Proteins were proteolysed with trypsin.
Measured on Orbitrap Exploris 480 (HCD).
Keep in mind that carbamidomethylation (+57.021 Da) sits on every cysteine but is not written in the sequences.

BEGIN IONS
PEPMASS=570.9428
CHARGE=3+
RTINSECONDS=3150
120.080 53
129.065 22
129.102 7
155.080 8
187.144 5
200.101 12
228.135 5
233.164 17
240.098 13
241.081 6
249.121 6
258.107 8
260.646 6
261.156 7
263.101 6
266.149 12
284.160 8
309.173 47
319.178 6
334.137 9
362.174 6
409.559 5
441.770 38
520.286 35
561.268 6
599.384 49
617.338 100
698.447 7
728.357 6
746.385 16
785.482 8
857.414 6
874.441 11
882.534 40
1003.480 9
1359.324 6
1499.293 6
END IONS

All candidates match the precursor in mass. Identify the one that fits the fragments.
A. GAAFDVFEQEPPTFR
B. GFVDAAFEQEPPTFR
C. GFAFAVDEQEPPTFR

Selected: A, GAAFDVFEQEPPTFR. A count of matched b and y ions gives 10 for A, 8 for B and 7 for C.

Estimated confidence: confident, 99%
Peak annotations:
* 520.29 = y4
* 260.65 = y4++
* 617.34 = y5
* 309.17 = y5++
* 746.39 = y6
* 874.44 = y7
* 1003.48 = y8
* 129.07 = b2
* 200.10 = b3
* 561.27 = b6
* 857.41 = y7-NH3
* 240.10 = int. EQ-H2O
* 249.12 = int. TF
* 258.11 = int. EQ
* 263.10 = int. FD
* 334.14 = int. AFD
* 120.08 = imm F